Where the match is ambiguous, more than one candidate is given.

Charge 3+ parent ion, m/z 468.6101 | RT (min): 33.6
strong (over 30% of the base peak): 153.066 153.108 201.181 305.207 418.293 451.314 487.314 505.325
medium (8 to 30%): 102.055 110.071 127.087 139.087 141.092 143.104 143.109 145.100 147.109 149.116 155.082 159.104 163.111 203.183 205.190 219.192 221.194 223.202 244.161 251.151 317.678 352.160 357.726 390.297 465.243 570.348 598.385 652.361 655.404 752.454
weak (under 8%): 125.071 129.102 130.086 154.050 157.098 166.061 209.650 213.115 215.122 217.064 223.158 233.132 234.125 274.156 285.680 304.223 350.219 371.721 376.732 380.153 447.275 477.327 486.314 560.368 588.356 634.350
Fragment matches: y4(2+) = 376.732; a1 = 390.297; b1 = 418.293; p-64(3+) = 447.275; y1 = 451.314; a2 = 477.327; b2-18 = 487.314; b2 = 505.325; y2 = 598.385; b3-18 = 634.350; b3 = 652.361; y3 = 655.404; y4 = 752.454
Interpretation: (+304.21)-ISM(+15.99)PGFK(+304.21) (very high, 99%)
Modifications: an iTRAQ 8-plex tag on the N-terminus, oxidation on M3 and an iTRAQ 8-plex tag on K7; Elemental formula: C50[13C]14H106N14[15N]2O16S; Theoretical neutral mass: 1402.8104 Da; Bonds covered: 6 of 6; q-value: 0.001

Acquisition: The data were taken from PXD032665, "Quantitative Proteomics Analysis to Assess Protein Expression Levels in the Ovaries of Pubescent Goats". Sample origin: Capra hircus. Experimental condition: strain: Anhui white goat; material: ovary; itraq mix: prepubertal and pubertal ovaries. Digestion: trypsin. These spectra were measured on Q Exactive HF.